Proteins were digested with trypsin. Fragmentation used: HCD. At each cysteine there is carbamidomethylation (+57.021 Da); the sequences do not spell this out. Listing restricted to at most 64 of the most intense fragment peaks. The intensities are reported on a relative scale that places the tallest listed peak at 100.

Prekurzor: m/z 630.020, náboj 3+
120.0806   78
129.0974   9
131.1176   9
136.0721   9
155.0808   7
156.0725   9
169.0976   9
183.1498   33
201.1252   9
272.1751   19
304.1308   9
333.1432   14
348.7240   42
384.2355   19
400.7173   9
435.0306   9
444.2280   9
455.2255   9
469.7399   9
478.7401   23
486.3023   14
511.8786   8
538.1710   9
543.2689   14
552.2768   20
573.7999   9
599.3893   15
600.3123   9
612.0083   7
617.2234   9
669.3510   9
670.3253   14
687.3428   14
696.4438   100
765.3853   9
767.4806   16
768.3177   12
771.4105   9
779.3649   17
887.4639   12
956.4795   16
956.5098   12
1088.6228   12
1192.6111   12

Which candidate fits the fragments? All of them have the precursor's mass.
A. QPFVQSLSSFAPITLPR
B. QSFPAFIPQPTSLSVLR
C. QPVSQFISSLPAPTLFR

A, sequence QPFVQSLSSFAPITLPR.

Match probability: 99%
Fragment assignments: 272.18 (y2), 486.30 (y4), 599.39 (y5), 696.44 (y6), 348.72 (y6^2), 767.48 (y7), 384.24 (y7^2), 1088.62 (y10), 600.31 (b5), 687.34 (b6), 887.46 (b8), 1192.61 (b11), 455.23 (b4-NH3), 670.33 (b6-NH3), 956.48 (b9-H2O), 169.10 (int(AP)), 201.13 (int(SL)), 120.08 (imm(F))